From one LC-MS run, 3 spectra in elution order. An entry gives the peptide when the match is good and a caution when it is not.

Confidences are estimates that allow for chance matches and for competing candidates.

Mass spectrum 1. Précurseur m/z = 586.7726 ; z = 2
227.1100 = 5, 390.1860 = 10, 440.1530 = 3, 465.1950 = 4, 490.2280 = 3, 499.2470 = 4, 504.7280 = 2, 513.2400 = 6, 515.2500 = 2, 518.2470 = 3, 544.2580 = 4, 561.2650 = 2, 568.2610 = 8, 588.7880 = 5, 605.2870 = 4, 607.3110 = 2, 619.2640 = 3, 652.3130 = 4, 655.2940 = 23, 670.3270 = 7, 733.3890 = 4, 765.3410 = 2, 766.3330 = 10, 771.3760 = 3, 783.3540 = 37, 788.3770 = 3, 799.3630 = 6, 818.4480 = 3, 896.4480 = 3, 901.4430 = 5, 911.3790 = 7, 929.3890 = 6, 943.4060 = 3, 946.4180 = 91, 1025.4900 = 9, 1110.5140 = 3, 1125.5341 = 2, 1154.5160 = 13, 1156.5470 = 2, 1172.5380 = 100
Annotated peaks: 568.26 is y4 | 655.29 is y5 +S | 783.35 is y6 +Q | 946.42 is y7 +Y | 605.29 is b5 | 733.39 is b6 +K | 896.45 is b7 +Y | 1025.49 is b8 +E | 765.34 is y6-H2O | 766.33 is y6-NH3 | 929.39 is y7-NH3 | 465.20 is y7-NH3++
Rank 1: (+26)-SLYQSKYEE
Estimated probability: 0.80

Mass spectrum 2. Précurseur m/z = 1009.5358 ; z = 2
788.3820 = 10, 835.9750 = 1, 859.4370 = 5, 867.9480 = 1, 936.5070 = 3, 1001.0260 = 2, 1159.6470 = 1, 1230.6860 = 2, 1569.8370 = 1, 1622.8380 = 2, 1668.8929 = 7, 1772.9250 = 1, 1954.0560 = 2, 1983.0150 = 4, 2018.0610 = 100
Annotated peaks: 788.38 is y7 | 867.95 is y16++ | 1159.65 is b11 | 1230.69 is b12 +A | 1569.84 is b15 +PQN | 1668.89 is b16 +V | 859.44 is y16-NH3++ | 1001.03 is precursor-NH3++ | 2018.06 is precursor
Rank 1: GIIKPGM(ox)VVTFAPQNVTTE
Estimated probability: 0.85
Calculated mass: 2017.0554 Da | Explained intensity: 91% | Backbone bonds with an ion: 5 of 18 | Source protein: Elongation factor 1-alpha (eef-1A.1, P53013) | Position in protein: 270-288 | Termini: one end was not made by the enzyme

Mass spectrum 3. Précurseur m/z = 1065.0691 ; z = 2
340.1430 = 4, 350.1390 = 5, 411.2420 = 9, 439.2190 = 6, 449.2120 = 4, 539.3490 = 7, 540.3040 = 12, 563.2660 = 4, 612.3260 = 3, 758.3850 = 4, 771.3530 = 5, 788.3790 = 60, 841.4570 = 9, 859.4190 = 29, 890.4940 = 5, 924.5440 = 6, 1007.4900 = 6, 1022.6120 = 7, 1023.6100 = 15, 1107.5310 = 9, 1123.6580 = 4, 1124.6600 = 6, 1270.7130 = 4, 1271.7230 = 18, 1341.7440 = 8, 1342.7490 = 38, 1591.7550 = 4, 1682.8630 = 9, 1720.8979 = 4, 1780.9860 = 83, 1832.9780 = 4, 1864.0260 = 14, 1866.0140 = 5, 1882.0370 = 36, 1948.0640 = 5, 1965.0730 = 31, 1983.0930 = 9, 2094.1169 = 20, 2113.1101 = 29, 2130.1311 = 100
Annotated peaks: 563.27 is y5 | 788.38 is y7 +PQ | 859.42 is y8 +A | 1107.53 is y10 +TF | 539.35 is b5 | 1022.61 is b10 | 1123.66 is b11 +T | 1270.71 is b12 +F | 1341.74 is b13 +A | 890.49 is b17++ | 771.35 is y7-NH3 | 1864.03 is b18-NH3 | 1965.07 is b19-NH3
Rank 1: (+26)-TGIIKPGMVVTFAPQNVTTE
Estimated probability: 0.30

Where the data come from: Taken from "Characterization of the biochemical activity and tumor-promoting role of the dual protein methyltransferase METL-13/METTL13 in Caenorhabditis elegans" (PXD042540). This one is from Caenorhabditis elegans. Proteolytic enzyme: Glu-C.